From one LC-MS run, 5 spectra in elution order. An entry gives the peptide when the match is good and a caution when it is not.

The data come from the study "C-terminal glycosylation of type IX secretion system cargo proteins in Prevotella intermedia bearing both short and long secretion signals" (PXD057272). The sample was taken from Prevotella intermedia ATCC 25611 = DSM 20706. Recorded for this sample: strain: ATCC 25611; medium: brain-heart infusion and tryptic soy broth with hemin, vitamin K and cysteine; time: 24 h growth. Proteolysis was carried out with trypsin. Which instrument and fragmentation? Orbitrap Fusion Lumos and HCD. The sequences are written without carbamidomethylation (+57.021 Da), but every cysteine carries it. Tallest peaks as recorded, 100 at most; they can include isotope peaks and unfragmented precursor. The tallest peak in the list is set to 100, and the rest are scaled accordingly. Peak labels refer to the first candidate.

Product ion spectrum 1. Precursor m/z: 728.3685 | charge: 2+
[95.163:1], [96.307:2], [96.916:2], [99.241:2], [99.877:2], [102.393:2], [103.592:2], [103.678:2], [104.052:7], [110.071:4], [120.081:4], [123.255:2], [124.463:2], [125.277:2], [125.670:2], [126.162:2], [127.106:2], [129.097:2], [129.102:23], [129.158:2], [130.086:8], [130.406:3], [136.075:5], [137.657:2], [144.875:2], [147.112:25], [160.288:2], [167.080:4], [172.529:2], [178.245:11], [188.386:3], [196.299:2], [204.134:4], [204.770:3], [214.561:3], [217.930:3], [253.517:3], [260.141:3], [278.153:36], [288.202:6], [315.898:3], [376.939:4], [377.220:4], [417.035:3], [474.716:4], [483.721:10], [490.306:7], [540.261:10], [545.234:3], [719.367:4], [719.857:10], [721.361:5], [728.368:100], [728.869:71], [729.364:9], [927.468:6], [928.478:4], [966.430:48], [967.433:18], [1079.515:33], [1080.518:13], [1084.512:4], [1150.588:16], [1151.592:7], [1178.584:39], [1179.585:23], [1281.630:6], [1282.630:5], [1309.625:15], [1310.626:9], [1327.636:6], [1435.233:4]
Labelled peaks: precursor 2+ (728.368), precursor 2+ M+1 (728.869), b8 (966.430), b10 (1178.584), y2 (278.153), b9 (1079.515), y1 (147.112), b10 M+1 (1179.585), y1-H2O (129.102), b8 M+1 (967.433), a10 (1150.588), b11 (1309.625), b9 M+1 (1080.518), b9 2+ (540.261), b8 2+ (483.721), precursor-NH3 2+ (719.857), b11 M+1 (1310.626), y1-NH3 (130.086), y4 (490.306), a10 M+1 (1151.592), immonium M (104.052), a11 (1281.630), immonium Y (136.075), a11 M+1 (1282.630), b8-H2O 2+ (474.716), precursor-H2O 2+ (719.367), y3 (377.220), y2-H2O (260.141)
Hits:
  RPGLM(diox)YTDLVMK (40%)
  another sequence or form (60%)

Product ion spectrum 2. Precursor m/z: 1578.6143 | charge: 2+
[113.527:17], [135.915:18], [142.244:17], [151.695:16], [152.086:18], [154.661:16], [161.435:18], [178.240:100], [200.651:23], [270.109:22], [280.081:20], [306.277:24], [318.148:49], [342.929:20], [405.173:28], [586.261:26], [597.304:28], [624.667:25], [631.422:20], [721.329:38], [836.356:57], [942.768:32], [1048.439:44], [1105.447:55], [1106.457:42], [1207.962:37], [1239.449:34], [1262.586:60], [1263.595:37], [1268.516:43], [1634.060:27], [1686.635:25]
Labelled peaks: y6 (836.356), y9 (1105.447), b3 (318.148), y8 (1048.439), y10 (1268.516), y9 M+1 (1106.457), y5 (721.329), internal GPD (270.109)
Hits:
  VAM(ox)PTYPDDYPMDEDMYGPDDYYGYR isolated at M+1 (55%)
  another sequence or form (45%)

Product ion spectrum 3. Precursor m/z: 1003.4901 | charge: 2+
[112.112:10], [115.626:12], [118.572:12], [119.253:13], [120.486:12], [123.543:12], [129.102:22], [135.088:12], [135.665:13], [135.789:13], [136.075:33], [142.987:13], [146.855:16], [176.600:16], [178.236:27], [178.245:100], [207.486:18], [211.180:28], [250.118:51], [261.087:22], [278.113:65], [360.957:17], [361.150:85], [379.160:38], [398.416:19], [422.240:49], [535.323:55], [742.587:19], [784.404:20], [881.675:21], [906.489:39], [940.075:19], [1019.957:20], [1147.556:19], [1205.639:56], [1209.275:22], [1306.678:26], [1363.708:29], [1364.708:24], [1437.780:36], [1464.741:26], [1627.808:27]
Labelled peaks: no ion series assigned
Hits: no peptide assigned

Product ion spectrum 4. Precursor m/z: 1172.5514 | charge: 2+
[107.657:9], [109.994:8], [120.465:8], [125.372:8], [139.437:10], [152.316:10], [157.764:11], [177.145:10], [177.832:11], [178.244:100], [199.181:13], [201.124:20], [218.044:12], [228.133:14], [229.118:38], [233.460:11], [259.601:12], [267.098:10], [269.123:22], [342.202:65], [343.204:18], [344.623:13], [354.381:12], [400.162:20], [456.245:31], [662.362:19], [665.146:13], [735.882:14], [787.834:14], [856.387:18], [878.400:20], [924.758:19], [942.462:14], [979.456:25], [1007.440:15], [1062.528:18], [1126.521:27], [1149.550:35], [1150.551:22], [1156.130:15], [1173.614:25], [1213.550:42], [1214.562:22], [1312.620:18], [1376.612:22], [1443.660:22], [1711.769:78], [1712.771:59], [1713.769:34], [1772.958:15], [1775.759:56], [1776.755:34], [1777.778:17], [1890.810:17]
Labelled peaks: y15-CH4SO (1711.769), b3 (342.202), y15-CH4SO M+1 (1712.771), y15 (1775.759), y10 (1213.550), b2 (229.118), y10-CH4SO (1149.550), y15 M+1 (1776.755), y15-CH4SO M+2 (1713.769), internal DLLN (456.245), y9 (1126.521), y8 (979.456), internal NPG (269.123), y10-CH4SO M+1 (1150.551), y11 (1376.612), y10 M+1 (1214.562), y12-CH4SO (1443.660), a2 (201.124), internal PGNM (400.162), y7 (878.400), y11-CH4SO (1312.620), b3 M+1 (343.204)
Hits:
  IDLLNPGNMYSFTAE(me)QDM(ox)VR (30%)
  IDLLNPGNMYSFTAEQD(me)M(ox)VR (5%)
  another sequence or form (65%)
The fragments leave the site open.

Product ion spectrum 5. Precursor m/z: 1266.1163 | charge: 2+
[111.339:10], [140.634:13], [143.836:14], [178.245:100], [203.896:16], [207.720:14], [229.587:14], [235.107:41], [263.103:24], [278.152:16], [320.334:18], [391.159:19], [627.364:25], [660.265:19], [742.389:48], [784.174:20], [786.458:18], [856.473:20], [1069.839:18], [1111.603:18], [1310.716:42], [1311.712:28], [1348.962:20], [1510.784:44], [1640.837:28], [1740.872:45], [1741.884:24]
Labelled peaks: y6 (742.389), y15 (1740.872), y13 (1510.784), y11 (1310.716), a2 (235.107), y11 M+1 (1311.712), y5 (627.364), b2 (263.103), y15 M+1 (1741.884), b6-H2O (660.265), b3 (391.159), y9 (1111.603), y2 (278.152)
Hits:
  DFQEGTLTEAEAQE(me)LIDHIVMK (35%)
  another sequence or form (65%)